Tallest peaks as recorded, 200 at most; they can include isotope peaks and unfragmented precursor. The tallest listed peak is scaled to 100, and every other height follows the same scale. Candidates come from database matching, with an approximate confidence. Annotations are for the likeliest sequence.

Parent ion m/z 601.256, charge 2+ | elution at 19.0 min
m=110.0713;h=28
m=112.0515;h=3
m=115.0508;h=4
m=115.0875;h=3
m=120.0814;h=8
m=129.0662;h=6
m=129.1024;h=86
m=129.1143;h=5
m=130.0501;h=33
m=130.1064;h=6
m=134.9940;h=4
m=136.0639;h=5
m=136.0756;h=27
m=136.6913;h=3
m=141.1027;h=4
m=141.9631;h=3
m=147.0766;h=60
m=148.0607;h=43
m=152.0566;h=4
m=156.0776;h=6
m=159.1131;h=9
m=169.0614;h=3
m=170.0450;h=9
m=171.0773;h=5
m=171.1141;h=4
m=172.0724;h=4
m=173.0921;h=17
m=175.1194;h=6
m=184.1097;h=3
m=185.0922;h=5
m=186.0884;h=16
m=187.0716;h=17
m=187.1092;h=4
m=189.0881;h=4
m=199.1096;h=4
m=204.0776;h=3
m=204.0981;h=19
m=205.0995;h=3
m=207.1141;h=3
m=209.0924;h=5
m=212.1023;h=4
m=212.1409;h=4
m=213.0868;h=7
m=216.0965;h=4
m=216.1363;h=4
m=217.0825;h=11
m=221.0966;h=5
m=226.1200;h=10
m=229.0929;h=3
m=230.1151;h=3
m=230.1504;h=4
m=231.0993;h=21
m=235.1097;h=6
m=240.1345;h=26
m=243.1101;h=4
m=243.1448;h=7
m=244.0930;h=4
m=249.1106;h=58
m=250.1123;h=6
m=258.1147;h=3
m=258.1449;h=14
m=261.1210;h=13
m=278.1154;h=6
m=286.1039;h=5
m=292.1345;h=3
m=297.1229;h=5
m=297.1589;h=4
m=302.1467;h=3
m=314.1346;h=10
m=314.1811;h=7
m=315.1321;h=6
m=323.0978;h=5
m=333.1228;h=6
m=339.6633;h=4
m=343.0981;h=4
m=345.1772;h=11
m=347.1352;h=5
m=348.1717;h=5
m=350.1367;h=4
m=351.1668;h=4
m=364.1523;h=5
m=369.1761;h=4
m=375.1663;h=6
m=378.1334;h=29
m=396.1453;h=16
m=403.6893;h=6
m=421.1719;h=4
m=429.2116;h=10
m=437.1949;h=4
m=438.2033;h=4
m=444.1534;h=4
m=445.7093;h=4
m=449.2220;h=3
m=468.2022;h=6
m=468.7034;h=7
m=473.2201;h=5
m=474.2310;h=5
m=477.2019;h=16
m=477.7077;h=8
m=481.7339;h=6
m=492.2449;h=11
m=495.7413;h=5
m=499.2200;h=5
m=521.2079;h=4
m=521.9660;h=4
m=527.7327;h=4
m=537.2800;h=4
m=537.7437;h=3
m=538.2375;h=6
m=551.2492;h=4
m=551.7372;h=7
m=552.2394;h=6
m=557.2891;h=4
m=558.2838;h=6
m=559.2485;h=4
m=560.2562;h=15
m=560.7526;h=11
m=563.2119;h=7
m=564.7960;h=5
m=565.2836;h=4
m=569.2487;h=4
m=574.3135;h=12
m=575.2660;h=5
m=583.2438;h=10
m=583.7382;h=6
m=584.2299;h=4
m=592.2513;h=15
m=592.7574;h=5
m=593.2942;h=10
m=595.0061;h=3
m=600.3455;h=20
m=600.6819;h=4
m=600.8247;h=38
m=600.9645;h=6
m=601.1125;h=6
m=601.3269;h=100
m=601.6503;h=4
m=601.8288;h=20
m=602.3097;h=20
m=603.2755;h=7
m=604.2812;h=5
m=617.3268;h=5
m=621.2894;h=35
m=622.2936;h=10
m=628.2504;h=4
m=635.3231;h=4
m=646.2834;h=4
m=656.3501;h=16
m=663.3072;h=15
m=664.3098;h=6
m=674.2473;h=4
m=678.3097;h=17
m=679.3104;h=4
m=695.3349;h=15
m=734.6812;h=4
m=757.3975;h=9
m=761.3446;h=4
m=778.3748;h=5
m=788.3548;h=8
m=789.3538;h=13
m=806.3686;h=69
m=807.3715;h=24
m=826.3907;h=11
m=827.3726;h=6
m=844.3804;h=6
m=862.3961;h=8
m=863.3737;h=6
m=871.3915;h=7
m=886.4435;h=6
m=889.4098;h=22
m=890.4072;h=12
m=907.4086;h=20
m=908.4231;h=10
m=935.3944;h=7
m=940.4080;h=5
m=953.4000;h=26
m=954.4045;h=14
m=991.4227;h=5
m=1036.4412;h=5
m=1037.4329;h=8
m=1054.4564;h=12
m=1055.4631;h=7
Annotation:
y1	148.0607
y2	249.1106
y3	396.1453
b2	258.1449
b3	345.1772
b4	492.2449
b5	621.2894
b6	678.3097
b6^2	339.6633
b7	806.3686
b7^2	403.6893
b8	953.4000
b8^2	477.2019
b9	1054.4564
b9^2	527.7327
y1-H2O	130.0501
y2-H2O	231.0993
y3-H2O	378.1334
y5-H2O	563.2119
b2-H2O	240.1345
b4-H2O	474.2310
b5-H2O	603.2755
b5-H2O^2	302.1467
b7-H2O	788.3548
b8-CH4SO	889.4098
b8-H2O	935.3944
b8-H2O^2	468.2022
b9-H2O	1036.4412
b9-NH3	1037.4329
a2	230.1504
a5	593.2942
a7	778.3748
prec-H2O^2	592.2513
internal EG-H2O	169.0614
internal GQ	186.0884
internal EG	187.0716
internal ES-CO	189.0881
internal SF-CO	207.1141
internal ES	217.0825
internal SF	235.1097
internal EGQ	315.1321
internal GQM[+15.9949]	333.1228
internal ESF	364.1523
internal SFEG	421.1719
immonium F	120.0814
y2+i	250.1123
b8-H2O^2+i	468.7034
b8^2+i	477.7077
prec-H2O^2+i	592.7574
b5-H2O+i	604.2812
b5+i	622.2936
b6+i	679.3104
b7+i	807.3715
b8-CH4SO+i	890.4072
b8+i	954.4045
b9+i	1055.4631
Proposed sequence: KESFEGQM[+15.9949]TE
How sure: firm
Modified residues: oxidation on M8 | Bond coverage: 8 of 9 | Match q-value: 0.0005 | Stretches of unproven order: K1-E2
Probably co-isolated: NKADYAYNGGQ (2+), giving y1 147.0766, y2 204.0981, b2 243.1448, y3 261.1210, b3 314.1811, b4 429.2116, b6 663.3072

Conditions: Species in the dataset: Escherichia coli and Homo sapiens. Experimental condition: strain: A549; material: cells. The analysis was done without digesting the sample with a protease. Fragmentation was carried out by HCD, with Orbitrap Exploris 480 as the instrument.